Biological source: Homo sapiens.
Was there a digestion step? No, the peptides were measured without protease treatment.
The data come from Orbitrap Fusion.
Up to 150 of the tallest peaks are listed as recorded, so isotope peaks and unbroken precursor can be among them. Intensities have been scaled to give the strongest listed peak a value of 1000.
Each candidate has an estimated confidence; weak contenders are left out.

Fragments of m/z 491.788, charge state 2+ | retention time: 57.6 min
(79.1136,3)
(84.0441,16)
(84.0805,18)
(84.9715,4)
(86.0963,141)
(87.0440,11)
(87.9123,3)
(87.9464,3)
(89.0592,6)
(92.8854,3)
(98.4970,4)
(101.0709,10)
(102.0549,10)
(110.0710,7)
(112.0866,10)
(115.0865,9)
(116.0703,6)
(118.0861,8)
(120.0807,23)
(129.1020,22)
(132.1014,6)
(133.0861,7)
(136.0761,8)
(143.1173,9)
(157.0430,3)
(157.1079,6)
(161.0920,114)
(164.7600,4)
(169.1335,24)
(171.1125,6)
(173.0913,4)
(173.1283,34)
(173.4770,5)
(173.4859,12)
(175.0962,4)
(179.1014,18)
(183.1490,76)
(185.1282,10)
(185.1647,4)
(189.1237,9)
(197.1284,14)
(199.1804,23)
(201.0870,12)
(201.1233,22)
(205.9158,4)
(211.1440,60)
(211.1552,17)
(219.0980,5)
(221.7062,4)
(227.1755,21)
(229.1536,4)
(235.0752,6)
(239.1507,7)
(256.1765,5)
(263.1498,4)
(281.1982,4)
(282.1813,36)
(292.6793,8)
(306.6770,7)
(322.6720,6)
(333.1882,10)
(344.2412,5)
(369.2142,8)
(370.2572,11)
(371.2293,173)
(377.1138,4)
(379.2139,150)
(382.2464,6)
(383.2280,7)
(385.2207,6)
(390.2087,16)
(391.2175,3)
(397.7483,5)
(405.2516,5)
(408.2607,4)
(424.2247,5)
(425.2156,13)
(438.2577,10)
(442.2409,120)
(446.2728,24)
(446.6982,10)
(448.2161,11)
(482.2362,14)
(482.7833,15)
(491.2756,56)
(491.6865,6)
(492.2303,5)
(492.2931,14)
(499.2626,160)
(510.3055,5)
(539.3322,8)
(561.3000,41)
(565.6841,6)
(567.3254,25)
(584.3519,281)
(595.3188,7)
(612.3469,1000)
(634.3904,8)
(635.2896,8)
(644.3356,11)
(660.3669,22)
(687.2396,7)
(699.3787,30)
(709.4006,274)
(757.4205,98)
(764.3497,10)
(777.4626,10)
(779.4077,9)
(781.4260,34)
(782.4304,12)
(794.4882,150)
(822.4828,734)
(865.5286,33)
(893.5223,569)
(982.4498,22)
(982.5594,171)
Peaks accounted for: y2 = 161.09; y4 = 371.23; b2 = 256.18; b4 = 442.24; b5 = 499.26; b6 = 612.35; b6^2 = 306.68; b7 = 709.40; b8 = 822.48; b9 = 893.52; b2-NH3 = 239.15; b4-NH3 = 425.22; b5-NH3 = 482.24; b6-NH3 = 595.32; b9-H2O^2 = 438.26; a6 = 584.35; a8 = 794.49; a9 = 865.53; p-H2O^2 = 482.78; int VA-CO = 143.12; int VA = 171.11; int LP-CO = 183.15; int LA = 185.13; int LP = 211.14; int PLA = 282.18; immonium L/I = 86.10; immonium R-NH3 = 112.09
Candidate peptides:
1) RVADGLPLAA [99%]
Mods: none
Theoretical neutral mass: 981.5607 Da
Backbone bonds with an ion: 7 of 9
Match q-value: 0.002
Protein: Vesicle-trafficking protein SEC22b (SEC22B, O75396)
Location: 9-18
Protein's organism: Homo sapiens